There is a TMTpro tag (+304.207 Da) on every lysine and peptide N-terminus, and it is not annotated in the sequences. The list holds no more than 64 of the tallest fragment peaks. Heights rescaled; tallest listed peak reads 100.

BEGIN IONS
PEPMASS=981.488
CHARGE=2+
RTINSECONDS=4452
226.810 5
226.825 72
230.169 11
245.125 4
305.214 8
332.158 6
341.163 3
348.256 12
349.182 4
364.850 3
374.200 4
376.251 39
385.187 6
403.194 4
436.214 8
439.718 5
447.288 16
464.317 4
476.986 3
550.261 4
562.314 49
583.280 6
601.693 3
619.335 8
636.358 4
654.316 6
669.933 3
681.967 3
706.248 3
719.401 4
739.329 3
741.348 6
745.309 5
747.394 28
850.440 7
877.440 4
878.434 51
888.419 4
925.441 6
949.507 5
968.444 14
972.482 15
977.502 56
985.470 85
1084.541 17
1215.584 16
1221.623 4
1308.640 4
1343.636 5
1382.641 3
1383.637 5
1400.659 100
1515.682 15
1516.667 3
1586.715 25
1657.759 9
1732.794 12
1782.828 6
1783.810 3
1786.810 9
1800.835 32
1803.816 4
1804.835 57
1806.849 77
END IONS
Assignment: AADGQMVPFSAFSSSR
Confidence: high, 99%
Mods: only the fixed ones; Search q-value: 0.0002; Order not shown by the fragments: S14-R16
Annotation: y13 (1400.659), y9 (985.470), b7 (977.502), b6 (878.434), b3 (562.314), b1 (376.251), b5 (747.394), y15 (1586.715), y10 (1084.541), b2 (447.288), y11 (1215.584), y14 (1515.682), precursor-H2O(2+) (972.482), y9-NH3 (968.444), a1 (348.256), cleaved tag (305.214), y4 (436.214), b4 (619.335), a6 (850.440), y7 (741.348), y5 (583.280), y3-NH3 (332.158), y6 (654.316), a7 (949.507), y12 (1343.636), y13-NH3 (1383.637), internal-PFSAF (550.261), y3 (349.182), y8 (888.419), a5 (719.401), internal-PFSA (403.194), y2-NH3 (245.125), b9 (1221.623), y13-H2O (1382.641)

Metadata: The proteins were cleaved with trypsin. Acquired on Orbitrap Fusion Lumos.